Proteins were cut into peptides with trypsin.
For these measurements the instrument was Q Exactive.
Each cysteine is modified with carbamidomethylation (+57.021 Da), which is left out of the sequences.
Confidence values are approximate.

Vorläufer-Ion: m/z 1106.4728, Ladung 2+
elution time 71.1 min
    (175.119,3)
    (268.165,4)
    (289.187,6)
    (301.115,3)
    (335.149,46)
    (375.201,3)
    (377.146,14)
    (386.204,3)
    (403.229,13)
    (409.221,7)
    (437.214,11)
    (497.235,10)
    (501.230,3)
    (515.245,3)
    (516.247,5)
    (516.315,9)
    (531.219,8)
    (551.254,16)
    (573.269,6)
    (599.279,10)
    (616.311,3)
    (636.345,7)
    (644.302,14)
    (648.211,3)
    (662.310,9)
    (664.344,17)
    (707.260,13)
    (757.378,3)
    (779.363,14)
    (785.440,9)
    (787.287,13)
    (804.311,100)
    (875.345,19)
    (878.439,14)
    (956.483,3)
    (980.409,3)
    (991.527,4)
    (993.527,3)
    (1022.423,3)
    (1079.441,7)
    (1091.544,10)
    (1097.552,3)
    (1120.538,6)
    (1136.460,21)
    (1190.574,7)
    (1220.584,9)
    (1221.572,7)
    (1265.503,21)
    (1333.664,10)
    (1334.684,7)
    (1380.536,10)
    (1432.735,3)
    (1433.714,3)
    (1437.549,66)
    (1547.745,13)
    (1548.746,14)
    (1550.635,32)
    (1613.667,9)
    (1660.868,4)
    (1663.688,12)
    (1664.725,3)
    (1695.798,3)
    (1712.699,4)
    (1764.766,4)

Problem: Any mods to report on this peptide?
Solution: No.

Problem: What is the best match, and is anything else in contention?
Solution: FGGDATLIGDEGGFAPPCDCR (confidence 99%)

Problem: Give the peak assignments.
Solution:
y1 175.119
internal GGDA 301.115
y2 335.149
b4 377.146
b6-H2O 531.219
b7-H2O 644.302
b7 662.310
y5 707.260
y6-NH3 787.287
y6 804.311
y7 875.345
y8 1022.423
y9 1079.441
y10 1136.460
y11 1265.503
y12 1380.536
y13 1437.549
y14 1550.635
y16 1764.766
Likely interfering peptide: LGEHNIDVLEGNEQFINAAK (2+, m/z 1106.06): y3 289.187, y4 403.229, b4 437.214, y5 516.315, b5 551.254, b6 664.344, b7 779.363, b8 878.439, y10 1091.544, y11 1220.584, y13 1432.735, b15 1695.798